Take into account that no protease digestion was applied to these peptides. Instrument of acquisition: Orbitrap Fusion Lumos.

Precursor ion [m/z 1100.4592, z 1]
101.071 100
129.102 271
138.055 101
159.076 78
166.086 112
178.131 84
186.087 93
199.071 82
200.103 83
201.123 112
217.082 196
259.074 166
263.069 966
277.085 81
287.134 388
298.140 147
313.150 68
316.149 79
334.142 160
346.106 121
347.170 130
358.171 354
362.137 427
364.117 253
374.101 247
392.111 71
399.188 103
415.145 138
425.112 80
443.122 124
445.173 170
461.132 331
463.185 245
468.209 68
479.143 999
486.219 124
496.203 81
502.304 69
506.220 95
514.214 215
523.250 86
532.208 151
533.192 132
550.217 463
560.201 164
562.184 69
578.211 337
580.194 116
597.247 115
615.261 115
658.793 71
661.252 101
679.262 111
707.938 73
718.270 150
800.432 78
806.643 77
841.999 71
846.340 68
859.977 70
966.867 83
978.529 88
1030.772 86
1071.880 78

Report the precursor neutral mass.
The m/z less the proton mass (1.00728), all multiplied by 1, is 1099.452 Da.

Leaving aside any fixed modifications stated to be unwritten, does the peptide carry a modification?
Yes (oxidation on M3).

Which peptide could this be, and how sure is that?
SEM(+15.99)DVTGQAF
Estimated confidence: confident, 99%
Other possibilities: none found

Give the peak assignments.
[(166.086, "y1"), (523.250, "y5"), (217.082, "b2"), (364.117, "b3"), (479.143, "b4"), (578.211, "b5"), (679.262, "b6"), (347.170, "y3-18"), (506.220, "y5-17"), (415.145, "b4-64"), (514.214, "b5-64"), (560.201, "b5-18"), (615.261, "b6-64"), (661.252, "b6-18"), (718.270, "b7-18"), (550.217, "a5"), (287.134, "int(TGQ)"), (298.140, "int(DVT-18)"), (316.149, "int(DVT)"), (358.171, "int(TGQA)"), (362.137, "int(M(+15.99)DV)"), (374.101, "int(EM(+15.99)D-18)"), (392.111, "int(EM(+15.99)D)"), (463.185, "int(M(+15.99)DVT)"), (101.071, "imm Q")]

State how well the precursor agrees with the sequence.
The error is +2.5 ppm relative to the theoretical m/z of 1100.4565.